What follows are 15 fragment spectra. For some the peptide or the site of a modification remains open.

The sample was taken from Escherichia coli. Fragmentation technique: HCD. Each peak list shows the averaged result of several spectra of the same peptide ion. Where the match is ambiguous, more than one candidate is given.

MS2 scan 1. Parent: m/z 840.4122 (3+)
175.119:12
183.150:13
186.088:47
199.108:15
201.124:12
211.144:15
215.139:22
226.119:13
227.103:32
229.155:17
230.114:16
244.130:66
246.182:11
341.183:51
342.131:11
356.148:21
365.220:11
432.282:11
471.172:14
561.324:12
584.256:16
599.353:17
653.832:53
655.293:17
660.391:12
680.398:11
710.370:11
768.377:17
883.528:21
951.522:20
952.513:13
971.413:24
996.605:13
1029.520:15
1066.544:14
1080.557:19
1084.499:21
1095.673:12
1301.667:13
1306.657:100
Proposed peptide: GQM[Oxidation]PEDEIALLPEEYQVESVVK
P(correct): 0.90
Alternative assignments: none in contention
Calculated mass: 2518.2149 Da; Backbone bonds with an ion: 9 of 21
Annotation:
186.088: b2
229.155: y2-NH3
246.182: y2
342.131: PED internal
356.148: PEE internal
432.282: y4
471.172: PEDE internal
561.324: y5
584.256: PEDEI internal
653.832: y11++
655.293: PEDEIA internal
660.391: y6
710.370: y12++
951.522: y8
952.513: y8 isotope
1080.557: y9
1306.657: y11

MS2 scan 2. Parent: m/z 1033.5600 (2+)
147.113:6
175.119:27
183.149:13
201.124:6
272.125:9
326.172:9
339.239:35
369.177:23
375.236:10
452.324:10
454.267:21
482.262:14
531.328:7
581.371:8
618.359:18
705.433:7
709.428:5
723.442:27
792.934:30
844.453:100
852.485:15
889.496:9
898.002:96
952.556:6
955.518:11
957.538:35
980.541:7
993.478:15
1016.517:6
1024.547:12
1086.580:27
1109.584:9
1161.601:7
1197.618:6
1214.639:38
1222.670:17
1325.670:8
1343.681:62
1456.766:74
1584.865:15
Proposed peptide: GVDPLKLEQELPESGVSLR
P(correct): 0.99
Alternative assignments: none in contention
Calculated mass: 2065.1055 Da; Backbone bonds with an ion: 14 of 18
Annotation:
175.119: y1
201.124: SL internal
272.125: b3
326.172: DPL internal
339.239: PLK internal
369.177: b4
375.236: y3
452.324: PLKL internal
454.267: a5
482.262: b5
531.328: y5
581.371: PLKLE internal
618.359: y6
705.433: b7-H2O
709.428: PLKLEQ internal
723.442: b7
792.934: y14++
844.453: y8
852.485: b8
889.496: y16-NH3++
898.002: y16++
952.556: a9
955.518: y17++
957.538: y9
980.541: b9
1086.580: y10
1109.584: b10
1197.618: y11-NH3
1214.639: y11
1222.670: b11
1325.670: y12-H2O
1343.681: y12
1456.766: y13
1584.865: y14

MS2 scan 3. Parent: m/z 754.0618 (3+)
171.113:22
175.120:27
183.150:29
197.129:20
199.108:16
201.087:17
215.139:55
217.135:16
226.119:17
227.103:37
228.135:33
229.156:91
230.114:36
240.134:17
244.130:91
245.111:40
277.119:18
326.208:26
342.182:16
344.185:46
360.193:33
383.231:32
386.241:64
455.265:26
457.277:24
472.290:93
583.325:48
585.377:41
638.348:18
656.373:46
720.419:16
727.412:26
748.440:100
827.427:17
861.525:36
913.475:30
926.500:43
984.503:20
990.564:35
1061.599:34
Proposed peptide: GINEDLSLEEVAEIYLPLSR
P(correct): 0.90
Alternative assignments: none in contention
Calculated mass: 2259.1634 Da; Backbone bonds with an ion: 8 of 19
Annotation:
171.113: b2
175.120: y1
228.135: y4-NH3++
455.265: y4-NH3
472.290: y4
585.377: y5
748.440: y6
861.525: y7
990.564: y8
1061.599: y9

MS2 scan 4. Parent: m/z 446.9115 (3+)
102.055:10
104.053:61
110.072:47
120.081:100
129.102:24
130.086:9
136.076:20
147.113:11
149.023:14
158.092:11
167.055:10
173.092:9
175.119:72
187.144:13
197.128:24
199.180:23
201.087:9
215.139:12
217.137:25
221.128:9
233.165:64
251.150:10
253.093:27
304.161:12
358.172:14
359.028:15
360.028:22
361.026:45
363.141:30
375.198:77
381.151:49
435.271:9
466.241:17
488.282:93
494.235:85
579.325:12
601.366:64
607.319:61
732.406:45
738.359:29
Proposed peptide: HDQLLMLIAER
P(correct): 0.99
Alternative assignments: none in contention
Calculated mass: 1337.7126 Da; Backbone bonds with an ion: 9 of 10
Annotation:
102.055: imm(E)
104.053: imm(M)
110.072: imm(H)
158.092: y1-NH3
173.092: AE-CO internal
175.119: y1
201.087: AE internal
253.093: b2
304.161: y2
358.172: y3-NH3
363.141: b3-H2O
375.198: y3
381.151: b3
466.241: a4
488.282: y4
494.235: b4
579.325: a5
601.366: y5
607.319: b5
732.406: y6
738.359: b6

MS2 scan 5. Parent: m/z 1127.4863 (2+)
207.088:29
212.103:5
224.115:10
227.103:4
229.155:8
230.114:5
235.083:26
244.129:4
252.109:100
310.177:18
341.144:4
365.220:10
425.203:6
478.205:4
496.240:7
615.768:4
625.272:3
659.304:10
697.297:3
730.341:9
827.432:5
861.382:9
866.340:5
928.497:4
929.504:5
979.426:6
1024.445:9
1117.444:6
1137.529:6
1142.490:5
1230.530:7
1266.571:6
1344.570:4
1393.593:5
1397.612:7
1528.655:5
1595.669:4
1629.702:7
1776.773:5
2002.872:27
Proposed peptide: HNPEFTMMELYMAYADYK
P(correct): 0.99
Alternative assignments: none in contention
Calculated mass: 2252.9581 Da; Backbone bonds with an ion: 14 of 17
Annotation:
212.103: NP internal
224.115: a2
227.103: PE internal
235.083: b2-NH3
252.109: b2
310.177: y2
341.144: NPE internal
425.203: y3
478.205: b4
496.240: y4
615.768: b10++
625.272: b5
659.304: y5
697.297: b11++
730.341: y6
861.382: y7
1024.445: y8
1117.444: b9
1137.529: y9
1230.530: b10
1266.571: y10
1393.593: b11
1397.612: y11
1528.655: y12
1595.669: b13
1629.702: y13
1776.773: y14
2002.872: y16

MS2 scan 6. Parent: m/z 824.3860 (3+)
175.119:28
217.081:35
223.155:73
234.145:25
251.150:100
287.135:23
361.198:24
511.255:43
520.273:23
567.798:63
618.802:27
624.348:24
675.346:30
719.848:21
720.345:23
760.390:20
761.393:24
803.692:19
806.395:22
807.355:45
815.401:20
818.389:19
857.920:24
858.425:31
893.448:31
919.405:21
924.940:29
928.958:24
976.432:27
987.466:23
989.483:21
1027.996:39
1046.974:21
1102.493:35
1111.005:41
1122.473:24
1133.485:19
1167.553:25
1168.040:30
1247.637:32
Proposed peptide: HLQEN[Deamidated]GDRTAIIWEGDDASQSK
P(correct): 0.90
Alternative assignments: none in contention
Calculated mass: 2470.1361 Da; Backbone bonds with an ion: 9 of 21
Annotation:
223.155: a2
234.145: y2
251.150: b2
287.135: ASQ internal
361.198: b3-H2O
520.273: y5
618.802: b11++
675.346: b12++
807.355: y8
818.389: prec-H2O+++
924.940: y17++
1046.974: y19++
1102.493: y20-NH3++
1111.005: y20++
1122.473: y10
1167.553: y21++
1168.040: y21++ isotope

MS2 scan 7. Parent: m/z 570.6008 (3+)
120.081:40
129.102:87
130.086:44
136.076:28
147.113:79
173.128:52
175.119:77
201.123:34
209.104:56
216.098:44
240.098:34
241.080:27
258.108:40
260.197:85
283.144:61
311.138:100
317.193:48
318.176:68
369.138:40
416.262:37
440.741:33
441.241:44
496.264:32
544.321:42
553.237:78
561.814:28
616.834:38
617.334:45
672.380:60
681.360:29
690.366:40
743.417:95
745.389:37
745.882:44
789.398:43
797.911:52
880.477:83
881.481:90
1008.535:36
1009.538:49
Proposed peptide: HAAENGDVHAFADEVK
P(correct): 0.60
Alternative assignments: another sequence or form (confidence 0.40)
Annotation:
120.081: imm(F)
129.102: y1-H2O
130.086: y1-NH3
147.113: y1
209.104: b2
690.366: y6-H2O

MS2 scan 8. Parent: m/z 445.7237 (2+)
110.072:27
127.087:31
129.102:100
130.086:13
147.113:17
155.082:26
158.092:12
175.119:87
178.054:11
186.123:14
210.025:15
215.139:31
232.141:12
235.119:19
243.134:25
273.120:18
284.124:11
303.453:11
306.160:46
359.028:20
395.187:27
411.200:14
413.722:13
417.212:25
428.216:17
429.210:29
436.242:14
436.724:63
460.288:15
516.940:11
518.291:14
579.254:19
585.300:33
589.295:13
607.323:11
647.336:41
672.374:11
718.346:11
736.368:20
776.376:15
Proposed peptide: GPEM[Oxidation]TALR
P(correct): 0.99
Alternative assignments: none in contention
Calculated mass: 889.4328 Da; Backbone bonds with an ion: 5 of 7
Annotation:
127.087: a2
155.082: b2
158.092: y1-NH3
175.119: y1
284.124: b3
413.722: prec-CH4SO++
417.212: y7++
460.288: y4
607.323: y5
672.374: y6-CH4SO
736.368: y6

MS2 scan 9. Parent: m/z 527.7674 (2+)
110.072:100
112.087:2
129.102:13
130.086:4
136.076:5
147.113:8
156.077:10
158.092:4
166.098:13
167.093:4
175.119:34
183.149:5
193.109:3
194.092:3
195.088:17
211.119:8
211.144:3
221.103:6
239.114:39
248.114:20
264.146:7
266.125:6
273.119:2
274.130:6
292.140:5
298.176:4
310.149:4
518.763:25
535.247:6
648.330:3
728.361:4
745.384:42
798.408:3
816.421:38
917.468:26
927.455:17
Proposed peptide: HTAPLSSADR
P(correct): 0.99
Alternative assignments: none in contention
Calculated mass: 1053.5203 Da; Backbone bonds with an ion: 6 of 9
Annotation:
110.072: imm(H)
112.087: imm(R-NH3)
158.092: y1-NH3
175.119: y1
183.149: PL-CO internal
211.119: a2
211.144: PL internal
221.103: b2-H2O
239.114: b2
273.119: y2-NH3
292.140: b3-H2O
298.176: PLS internal
310.149: b3
518.763: prec-H2O++
535.247: y5
648.330: y6
728.361: y7-NH3
745.384: y7
798.408: y8-H2O
816.421: y8
917.468: y9

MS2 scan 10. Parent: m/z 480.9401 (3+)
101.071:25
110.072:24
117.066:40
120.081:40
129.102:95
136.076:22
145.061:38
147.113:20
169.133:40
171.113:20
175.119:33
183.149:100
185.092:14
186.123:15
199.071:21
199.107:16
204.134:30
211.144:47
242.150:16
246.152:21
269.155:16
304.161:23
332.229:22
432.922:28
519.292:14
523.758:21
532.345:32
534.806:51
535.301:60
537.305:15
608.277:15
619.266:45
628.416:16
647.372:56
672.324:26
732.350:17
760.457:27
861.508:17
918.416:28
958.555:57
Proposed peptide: GSPIQPTLDSLKGK
P(correct): 0.99
Alternative assignments: none in contention
Calculated mass: 1439.7984 Da; Backbone bonds with an ion: 9 of 13
Annotation:
101.071: imm(Q)
117.066: a2
129.102: y1-H2O
145.061: b2
147.113: y1
186.123: y2-H2O
204.134: y2
332.229: y3
432.922: y12+++
532.345: y5
534.806: y10-H2O++
535.301: y10-NH3++
537.305: PIQPT internal
647.372: y6
760.457: y7
861.508: y8
958.555: y9

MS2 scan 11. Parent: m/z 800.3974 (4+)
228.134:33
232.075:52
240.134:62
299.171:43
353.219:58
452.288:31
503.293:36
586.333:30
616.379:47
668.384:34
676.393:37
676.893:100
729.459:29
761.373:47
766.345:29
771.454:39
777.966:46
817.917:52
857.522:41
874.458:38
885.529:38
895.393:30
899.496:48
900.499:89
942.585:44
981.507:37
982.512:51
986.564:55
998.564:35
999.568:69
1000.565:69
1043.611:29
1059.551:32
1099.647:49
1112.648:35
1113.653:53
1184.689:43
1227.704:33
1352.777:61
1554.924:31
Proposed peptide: GTSSC[Carbamidomethyl]FGDTAHQWLFLYQLEQLLAERK
P(correct): 0.90
Alternative assignments: none in contention
Calculated mass: 3197.5604 Da; Backbone bonds with an ion: 7 of 26
Annotation:
503.293: y4
616.379: y5
729.459: y6
857.522: y7
986.564: y8
1099.647: y9
1227.704: y10

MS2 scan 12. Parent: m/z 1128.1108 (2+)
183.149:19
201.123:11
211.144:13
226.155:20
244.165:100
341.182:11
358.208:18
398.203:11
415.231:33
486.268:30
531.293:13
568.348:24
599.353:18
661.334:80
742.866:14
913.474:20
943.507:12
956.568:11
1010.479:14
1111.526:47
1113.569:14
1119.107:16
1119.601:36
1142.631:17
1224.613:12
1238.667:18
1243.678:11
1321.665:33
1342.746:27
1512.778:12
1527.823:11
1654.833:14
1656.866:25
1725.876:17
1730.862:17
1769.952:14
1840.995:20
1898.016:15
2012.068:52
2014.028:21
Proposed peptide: GVFNLVLGRGETVGQELAGNPK
P(correct): 0.99
Alternative assignments: none in contention
Calculated mass: 2254.2070 Da; Backbone bonds with an ion: 12 of 21
Annotation:
201.123: TV internal
226.155: y2-H2O
244.165: y2
341.182: y3-NH3
358.208: y3
398.203: y4-NH3
415.231: y4
486.268: y5
531.293: b5
599.353: y6
913.474: y9
956.568: b9
1119.107: prec-H2O++
1119.601: prec-NH3++
1142.631: b11
1224.613: y12-H2O
1243.678: b12
1342.746: b13
1512.778: y15
1527.823: b15
1656.866: b16
1769.952: b17
1840.995: b18
1898.016: b19
2012.068: b20

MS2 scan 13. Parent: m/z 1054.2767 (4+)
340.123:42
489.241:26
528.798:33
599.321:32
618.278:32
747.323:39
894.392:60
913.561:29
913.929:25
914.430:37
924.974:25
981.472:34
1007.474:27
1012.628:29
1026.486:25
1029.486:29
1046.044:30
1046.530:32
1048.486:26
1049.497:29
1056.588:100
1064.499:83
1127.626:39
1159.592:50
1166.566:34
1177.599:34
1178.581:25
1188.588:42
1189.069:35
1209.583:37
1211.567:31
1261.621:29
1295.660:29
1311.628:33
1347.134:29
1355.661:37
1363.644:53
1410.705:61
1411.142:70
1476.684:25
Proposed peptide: GSVAVLIKDEEGKEMILSYLN[Deamidated]QGDFIGELGLFEEGQER
P(correct): 0.90
Alternative assignments: none in contention
Calculated mass: 4213.0777 Da; Backbone bonds with an ion: 8 of 37
Annotation:
489.241: y4
618.278: y5
747.323: y6
894.392: y7
1007.474: y8
1064.499: y9
1261.621: b35+++
1363.644: y12

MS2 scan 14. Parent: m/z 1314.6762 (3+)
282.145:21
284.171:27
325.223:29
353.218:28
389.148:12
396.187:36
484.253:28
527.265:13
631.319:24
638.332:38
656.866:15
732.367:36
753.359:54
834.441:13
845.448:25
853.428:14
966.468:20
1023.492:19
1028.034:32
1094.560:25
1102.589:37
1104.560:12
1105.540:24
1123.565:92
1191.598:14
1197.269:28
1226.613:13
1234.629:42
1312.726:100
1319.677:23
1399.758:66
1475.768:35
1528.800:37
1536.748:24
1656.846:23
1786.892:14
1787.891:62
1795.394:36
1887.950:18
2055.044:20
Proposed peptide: GVPVPPGC[Carbamidomethyl]LIDVNGVPTTNPAVMQESPLGSLLTFAEHK
P(correct): 0.90
Alternative assignments: none in contention
Calculated mass: 3941.0067 Da; Backbone bonds with an ion: 14 of 37
Annotation:
284.171: y2
325.223: a4
353.218: b4
389.148: MQE internal
396.187: y3-NH3
484.253: y4
527.265: PAVMQ internal
631.319: y5
638.332: PPGC[Carbamidomethyl]LI internal
656.866: y12++
732.367: y6
845.448: y7
1028.034: y19++
1102.589: y10
1234.629: y23++
1312.726: y12
1399.758: y13
1528.800: y14
1656.846: y15
1786.892: y34-NH3++
1787.891: y16
1795.394: y34++
1887.950: b19
2055.044: y19

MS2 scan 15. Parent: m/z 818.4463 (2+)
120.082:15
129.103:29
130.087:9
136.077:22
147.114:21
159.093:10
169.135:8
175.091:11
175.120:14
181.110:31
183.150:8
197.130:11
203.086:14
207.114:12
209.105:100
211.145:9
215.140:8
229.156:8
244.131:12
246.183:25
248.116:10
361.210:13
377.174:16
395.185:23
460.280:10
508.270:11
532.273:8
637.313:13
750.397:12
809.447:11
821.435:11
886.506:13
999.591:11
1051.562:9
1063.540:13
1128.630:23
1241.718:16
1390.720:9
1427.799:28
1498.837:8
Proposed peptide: HAWLELANQIVDVK
P(correct): 0.99
Alternative assignments: none in contention
Calculated mass: 1634.8780 Da; Backbone bonds with an ion: 12 of 13
Annotation:
129.103: y1-H2O
130.087: y1-NH3
147.114: y1
159.093: imm(W)
181.110: a2
209.105: b2
229.156: y2-NH3
246.183: y2
361.210: y3
377.174: b3-H2O
395.185: b3
460.280: y4
508.270: b4
532.273: b9++
637.313: b5
750.397: b6
809.447: prec-H2O++
821.435: b7
886.506: y8
999.591: y9
1063.540: b9
1128.630: y10
1241.718: y11
1390.720: b12
1427.799: y12
1498.837: y13